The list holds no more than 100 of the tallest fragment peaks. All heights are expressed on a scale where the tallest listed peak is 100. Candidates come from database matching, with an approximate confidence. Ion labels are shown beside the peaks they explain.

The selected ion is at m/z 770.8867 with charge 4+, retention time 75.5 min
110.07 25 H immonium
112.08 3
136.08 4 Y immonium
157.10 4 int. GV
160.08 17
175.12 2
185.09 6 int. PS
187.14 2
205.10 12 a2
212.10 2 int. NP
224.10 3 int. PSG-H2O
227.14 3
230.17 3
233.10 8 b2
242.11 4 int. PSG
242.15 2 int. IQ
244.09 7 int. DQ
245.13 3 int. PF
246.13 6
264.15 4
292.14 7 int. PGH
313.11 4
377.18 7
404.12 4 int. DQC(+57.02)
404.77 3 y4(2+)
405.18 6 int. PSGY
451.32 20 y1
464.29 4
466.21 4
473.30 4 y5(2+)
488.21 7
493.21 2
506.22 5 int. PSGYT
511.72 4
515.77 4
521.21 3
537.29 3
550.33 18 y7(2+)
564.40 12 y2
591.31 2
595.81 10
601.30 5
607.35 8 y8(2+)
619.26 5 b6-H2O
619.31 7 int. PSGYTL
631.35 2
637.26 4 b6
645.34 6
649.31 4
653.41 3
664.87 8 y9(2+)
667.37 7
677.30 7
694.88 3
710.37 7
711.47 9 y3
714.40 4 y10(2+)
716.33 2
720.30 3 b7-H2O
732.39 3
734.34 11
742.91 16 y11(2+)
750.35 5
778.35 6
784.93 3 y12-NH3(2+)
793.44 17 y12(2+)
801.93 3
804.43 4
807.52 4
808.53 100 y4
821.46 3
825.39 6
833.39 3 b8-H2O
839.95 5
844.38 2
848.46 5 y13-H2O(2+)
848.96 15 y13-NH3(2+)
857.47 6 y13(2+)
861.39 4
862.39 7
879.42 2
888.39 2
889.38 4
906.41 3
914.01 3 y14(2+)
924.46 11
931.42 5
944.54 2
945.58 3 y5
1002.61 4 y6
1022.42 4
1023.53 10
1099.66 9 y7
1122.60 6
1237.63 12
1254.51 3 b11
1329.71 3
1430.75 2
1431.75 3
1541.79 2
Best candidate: MTPSGYTLDQC(+57.02)IQTGVDNPGHPFIK(+304.21)
How sure: high, 99%
Elemental formula: C129[13C]7H211N33[15N]2O42S2 | Precursor error: +3.5 ppm | Cleavages seen: 16 of 24 | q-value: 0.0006 | Protein: Creatine kinase S-type, mitochondrial (Ckmt2, Q6P8J7) | Protein positions: 80-104 | Precursor neutral mass: 3079.518 Da | Order not shown by the fragments: M1-T2, P3-Y6, T7-C11

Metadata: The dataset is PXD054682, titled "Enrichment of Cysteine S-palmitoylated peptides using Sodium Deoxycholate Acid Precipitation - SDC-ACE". The study covers Acyrthosiphon pisum and Mus musculus. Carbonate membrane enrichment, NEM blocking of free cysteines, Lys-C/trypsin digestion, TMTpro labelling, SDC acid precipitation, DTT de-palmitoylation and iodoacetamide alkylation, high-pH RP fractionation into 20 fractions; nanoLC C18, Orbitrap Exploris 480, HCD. Recorded for this sample: material: tissue membrane protein fraction (pooled TMT mix of six tissues); tmt channels: kidney, heart, brain, liver, brown adipose tissue, white adipose tissue (2 replicates each), tissue mixture; extract: SDC-ACE enriched de-palmitoylated peptides; method: TMTpro labelling, high pH RP fractionation, Orbitrap Exploris 480, HCD; fraction: high pH fraction 04. The peptides come from proteins digested with trypsin. Fragment ions were generated by HCD.